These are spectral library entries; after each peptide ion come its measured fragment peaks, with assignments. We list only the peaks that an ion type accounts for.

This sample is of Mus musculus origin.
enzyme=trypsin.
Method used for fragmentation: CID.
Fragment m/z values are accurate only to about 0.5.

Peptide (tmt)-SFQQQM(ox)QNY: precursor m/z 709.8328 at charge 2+
#1 279.09	5 [y2-NH3]
#2 296.19	11 [y2]
#3 424.22	5 [y3]
#4 464.32	10 [b2]
#5 554.21	8 [y4-NH3]
#6 571.21	15 [y4]
#7 592.37	23 [b3]
#8 682.24	5 [y5-NH3]
#9 699.28	15 [y5]
#10 700.99	100 [precursor-H2O++]
#11 720.38	18 [b4]
#12 810.40	7 [y6-NH3]
#13 827.38	16 [y6]
#14 848.52	32 [b5]
#15 849.68	5 [b5 M+1]
#16 955.36	9 [y7]
#17 995.54	31 [b6]
#18 1123.56	36 [b7]
Confidence: very high

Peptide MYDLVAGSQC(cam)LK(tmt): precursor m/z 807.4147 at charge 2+
#1 376.35	26 [y1]
#2 410.14	16 [b3]
#3 489.35	13 [y2]
#4 622.27	21 [b5]
#5 649.60	34 [y3]
#6 693.44	34 [b6]
#7 750.50	17 [b7]
#8 777.45	42 [y4]
#9 798.61	100 [precursor-H2O++]
#10 837.41	12 [b8]
#11 864.45	13 [y5]
#12 921.50	75 [y6]
#13 992.59	74 [y7]
#14 1091.76	22 [y8]
#15 1187.72	21 [y9-NH3]
#16 1238.62	22 [b11]
Confidence: very high

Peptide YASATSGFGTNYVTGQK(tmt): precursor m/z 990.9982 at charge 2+
#1 376.35	17 [y1]
#2 494.25	6 [b5]
#3 504.34	7 [y2]
#4 561.37	29 [y3]
#5 645.56	5 [y4-NH3]
#6 662.47	57 [y4]
#7 691.91	6 [y11-H2O++]
#8 761.51	35 [y5]
#9 767.43	19 [b8-H2O]
#10 794.99	9 [y13++]
#11 830.48	5 [y14++]
#12 864.97	17 [y15-H2O++]
#13 874.01	22 [y15++]
#14 907.47	6 [y6-NH3]
#15 924.55	26 [y6]
#16 943.40	8 [b10]
#17 982.14	30 [precursor-H2O++]
#18 1021.54	5 [y7-NH3]
#19 1038.65	33 [y7]
#20 1057.42	7 [b11]
#21 1139.64	21 [y8]
#22 1178.69	8 [y9-H2O]
#23 1196.69	100 [y9]
#24 1202.54	5 [b12-H2O]
#25 1220.54	14 [b12]
#26 1301.61	19 [b13-H2O]
#27 1319.63	13 [b13]
#28 1343.84	25 [y10]
#29 1400.82	37 [y11]
#30 1402.67	6 [b14-H2O]
#31 1420.70	13 [b14]
#32 1469.77	6 [y12-H2O]
#33 1477.65	4 [b15]
#34 1487.82	38 [y12]
#35 1488.70	6 [y12 M+1]
#36 1587.75	6 [b16-H2O]
#37 1605.74	15 [b16]
Confidence: very high

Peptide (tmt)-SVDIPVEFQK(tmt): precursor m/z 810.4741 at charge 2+
#1 376.31	13 [y1]
#2 416.31	5 [b2]
#3 504.28	8 [y2]
#4 531.33	100 [b3]
#5 532.25	12 [b3 M+1]
#6 644.47	47 [b4]
#7 651.40	24 [y3]
#8 780.54	7 [y4]
#9 801.56	38 [precursor-H2O++]
#10 969.57	13 [b7]
#11 976.58	98 [y6]
#12 977.50	8 [y6 M+1]
#13 1089.68	79 [y7]
#14 1090.58	9 [y7 M+1]
#15 1116.62	5 [b8]
#16 1204.69	10 [y8]
#17 1244.67	8 [b9]
#18 1245.61	5 [b9 M+1]
#19 1303.81	9 [y9]
Confidence: very high